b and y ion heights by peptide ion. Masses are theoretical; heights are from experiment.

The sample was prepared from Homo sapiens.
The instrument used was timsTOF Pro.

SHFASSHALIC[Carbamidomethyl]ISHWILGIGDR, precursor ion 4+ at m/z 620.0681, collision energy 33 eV
(225.098 | 13) b2 / (290.146 | 37) y2 / (347.167 | 31) y3 / (372.167 | 6) b3
(377.667 | 48) b7^2 / (413.186 | 14) b8^2 / (443.204 | 6) b4 / (460.251 | 12) y4
(469.728 | 32) b9^2 / (517.273 | 100) y5 / (526.270 | 8) b10^2 / (530.236 | 21) b5
(533.793 | 18) y9^2 / (577.309 | 15) y10^2 / (606.285 | 52) b11^2 / (617.268 | 31) b6
(630.357 | 68) y6 / (633.851 | 22) y11^2 / (713.867 | 37) y12^2 / (743.441 | 60) y7
(754.327 | 22) b7 / (770.409 | 29) y13^2 / (774.872 | 13) b14^2 / (825.364 | 20) b8
(826.951 | 7) y14^2 / (862.469 | 38) y15^2 / (929.520 | 63) y8 / (930.999 | 19) y16^2
(938.448 | 39) b9 / (1009.507 | 13) b18^2 / (1051.532 | 38) b10 / (1066.579 | 25) y9
(1153.611 | 12) y10 / (1324.647 | 7) b12 / (1426.726 | 6) y12

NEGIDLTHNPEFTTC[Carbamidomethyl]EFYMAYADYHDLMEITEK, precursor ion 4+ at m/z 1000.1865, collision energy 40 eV
(244.093 | 61) b2 / (301.114 | 32) b3 / (377.203 | 45) y3 / (490.287 | 52) y4
(529.225 | 40) b5 / (546.259 | 32) b10^2 / (610.781 | 49) b11^2 / (642.309 | 73) b6
(684.315 | 65) b12^2 / (732.837 | 22) y12^2 / (734.839 | 28) b13^2 / (743.357 | 41) b7
(814.369 | 52) y13^2 / (849.888 | 85) y14^2 / (915.408 | 100) y15^2 / (929.899 | 28) b16^2
(978.481 | 11) y8 / (994.459 | 29) b9 / (996.940 | 61) y16^2 / (1070.474 | 25) y17^2
(1115.540 | 11) y9 / (1134.995 | 11) y18^2 / (1215.010 | 29) y19^2 / (1220.554 | 12) b11
(1265.534 | 52) y20^2 / (1367.623 | 37) b12 / (1389.592 | 66) y22^2

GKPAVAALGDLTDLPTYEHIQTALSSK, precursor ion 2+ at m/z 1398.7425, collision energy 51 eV
(321.177 | 96) y3 / (434.261 | 78) y4 / (453.282 | 84) b5 / (505.298 | 100) y5
(595.356 | 20) b7 / (606.346 | 70) y6 / (708.440 | 42) b8 / (734.404 | 42) y7
(847.488 | 48) y8 / (880.489 | 42) b10 / (1113.590 | 22) y10 / (1209.647 | 78) b13
(1322.731 | 20) b14

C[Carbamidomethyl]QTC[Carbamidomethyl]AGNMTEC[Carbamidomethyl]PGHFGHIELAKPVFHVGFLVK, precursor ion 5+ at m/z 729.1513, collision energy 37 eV
(246.181 | 25) y2 / (289.096 | 5) b2 / (359.265 | 24) y3 / (390.144 | 100) b3
(400.245 | 63) y7^2 / (506.334 | 11) y4 / (550.175 | 28) b4 / (563.355 | 26) y5
(571.840 | 36) y10^2 / (621.212 | 14) b5 / (635.887 | 12) y11^2 / (662.424 | 17) y6
(671.406 | 30) y12^2 / (678.233 | 5) b6 / (792.276 | 24) b7 / (792.469 | 17) y14^2
(799.482 | 11) y7 / (849.011 | 40) y15^2 / (923.317 | 28) b8 / (946.051 | 30) y17^2
(946.551 | 17) y8 / (1019.585 | 21) y18^2 / (1088.115 | 22) y19^2 / (1116.626 | 14) y20^2
(1142.672 | 21) y10 / (1165.152 | 12) y21^2 / (1360.213 | 23) y24^2

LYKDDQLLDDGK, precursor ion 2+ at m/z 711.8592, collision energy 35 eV
(204.134 | 100) y2 / (277.155 | 26) b2 / (319.161 | 94) y3 / (434.188 | 69) y4
(520.277 | 70) b4 / (547.272 | 52) y5 / (635.304 | 28) b5 / (660.356 | 47) y6
(763.362 | 61) b6 / (788.415 | 51) y7 / (876.446 | 24) b7 / (903.442 | 92) y8
(1018.469 | 64) y9 / (1104.557 | 25) b9 / (1146.564 | 79) y10 / (1219.584 | 28) b10
(1276.606 | 11) b11

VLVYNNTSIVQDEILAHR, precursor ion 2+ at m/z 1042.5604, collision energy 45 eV
(312.178 | 61) y2 / (312.228 | 50) b3 / (383.215 | 25) y3 / (475.292 | 66) b4
(496.299 | 78) y4 / (589.334 | 30) b5 / (609.383 | 24) y5 / (703.377 | 93) b6
(738.426 | 11) y6 / (804.425 | 37) b7 / (853.453 | 26) y7 / (891.457 | 47) b8
(981.511 | 100) y8 / (1080.580 | 23) y9 / (1193.664 | 29) y10 / (1280.696 | 11) y11
(1381.743 | 39) y12 / (1609.829 | 12) y14

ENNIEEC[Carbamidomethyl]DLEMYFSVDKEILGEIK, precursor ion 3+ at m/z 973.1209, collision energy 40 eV
(244.093 | 42) b2 / (260.197 | 23) y2 / (358.136 | 100) b3 / (389.239 | 33) y3
(446.261 | 34) y4 / (465.287 | 10) y8^2 / (471.220 | 25) b4 / (522.800 | 30) y9^2
(559.345 | 23) y5 / (600.262 | 73) b5 / (672.429 | 64) y6 / (689.385 | 39) y12^2
(729.305 | 23) b6 / (801.472 | 43) y7 / (836.437 | 49) y14^2 / (889.336 | 49) b7
(900.958 | 20) y15^2 / (957.500 | 37) y16^2 / (1015.014 | 36) y17^2 / (1044.594 | 33) y9
(1095.029 | 23) y18^2 / (1159.550 | 83) y19^2 / (1224.071 | 48) y20^2 / (1265.062 | 25) b21^2
(1280.614 | 25) y21^2 / (1337.635 | 53) y22^2 / (1540.826 | 21) y13

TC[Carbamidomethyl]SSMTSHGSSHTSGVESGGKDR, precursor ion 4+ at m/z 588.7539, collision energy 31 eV
(262.086 | 47) b2 / (532.284 | 100) y5 / (546.768 | 94) y11^2 / (619.316 | 68) y6
(730.840 | 100) y15^2 / (893.409 | 39) y18^2 / (904.448 | 26) y9 / (991.480 | 43) y10
(1316.619 | 23) y13

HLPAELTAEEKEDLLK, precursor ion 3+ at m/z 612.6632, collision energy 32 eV
(251.150 | 100) b2 / (260.197 | 13) y2 / (331.187 | 49) b6^2 / (419.240 | 53) b4
(548.283 | 41) b5 / (610.320 | 64) b11^2 / (644.853 | 59) y11^2 / (661.367 | 26) b6
(709.375 | 24) y12^2 / (732.354 | 14) b13^2 / (745.445 | 13) y6 / (762.414 | 38) b7
(788.896 | 39) b14^2 / (793.420 | 58) y14^2 / (845.438 | 52) b15^2 / (849.962 | 47) y15^2
(874.488 | 49) y7 / (962.494 | 32) b9 / (1003.531 | 32) y8 / (1074.568 | 48) y9
(1091.537 | 24) b10 / (1175.615 | 13) y10 / (1417.742 | 25) y12

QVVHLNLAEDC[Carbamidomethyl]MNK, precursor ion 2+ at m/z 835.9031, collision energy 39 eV
(228.134 | 29) b2 / (261.156 | 100) y2 / (327.203 | 12) b3 / (392.196 | 40) y3
(464.262 | 61) b4 / (552.227 | 68) y4 / (577.346 | 83) b5 / (667.254 | 66) y5
(691.389 | 29) b6 / (796.296 | 15) y6 / (804.473 | 49) b7 / (867.333 | 27) y7
(875.510 | 89) b8 / (980.418 | 33) y8 / (1004.552 | 12) b9 / (1094.460 | 28) y9
(1119.579 | 12) b10 / (1207.545 | 13) y10 / (1279.610 | 49) b11 / (1344.604 | 59) y11
(1410.650 | 44) b12

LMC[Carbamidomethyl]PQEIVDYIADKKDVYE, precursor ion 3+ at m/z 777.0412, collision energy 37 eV
(245.132 | 28) b2 / (311.124 | 34) y2 / (327.161 | 28) y5^2 / (391.208 | 47) y6^2
(405.162 | 100) b3 / (484.240 | 49) y8^2 / (502.215 | 33) b4 / (525.219 | 23) y4
(540.782 | 39) y9^2 / (622.314 | 16) y10^2 / (630.274 | 7) b5 / (653.314 | 14) y5
(679.827 | 36) y11^2 / (729.362 | 47) y12^2 / (759.316 | 20) b6 / (781.409 | 32) y6
(785.904 | 32) y13^2 / (850.425 | 57) y14^2 / (872.400 | 34) b7 / (896.436 | 26) y7
(914.454 | 62) y15^2 / (962.981 | 68) y16^2 / (967.473 | 8) y8 / (1042.996 | 60) y17^2
(1080.557 | 35) y9 / (1086.496 | 7) b9 / (1108.516 | 80) y18^2 / (1243.620 | 7) y10
(1358.647 | 9) y11 / (1457.716 | 43) y12

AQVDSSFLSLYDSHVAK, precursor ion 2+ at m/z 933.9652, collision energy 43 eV
(200.103 | 62) b2 / (218.150 | 26) y2 / (299.171 | 55) b3 / (317.218 | 41) y3
(414.198 | 57) b4 / (454.277 | 24) y4 / (501.230 | 55) b5 / (541.309 | 49) y5
(588.262 | 64) b6 / (656.336 | 100) y6 / (735.331 | 11) b7 / (819.400 | 59) y7
(848.415 | 41) b8 / (932.484 | 100) y8 / (935.447 | 67) b9 / (1019.516 | 38) y9
(1048.531 | 10) b10 / (1132.600 | 27) y10 / (1279.668 | 24) y11

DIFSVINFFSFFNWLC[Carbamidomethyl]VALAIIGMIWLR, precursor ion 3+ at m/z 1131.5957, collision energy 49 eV
(229.118 | 21) b2 / (288.203 | 62) y2 / (376.187 | 41) b3 / (463.219 | 31) b4
(474.282 | 48) y3 / (562.287 | 38) b5 / (587.366 | 27) y4 / (593.362 | 22) y10^2
(675.371 | 100) b6 / (718.407 | 59) y5 / (775.428 | 56) y6 / (789.414 | 26) b7
(888.512 | 50) y7 / (936.483 | 41) b8 / (1001.596 | 64) y8 / (1072.634 | 32) y9
(1083.551 | 65) b9 / (1155.618 | 11) y19^2 / (1170.583 | 10) b10 / (1185.718 | 11) y10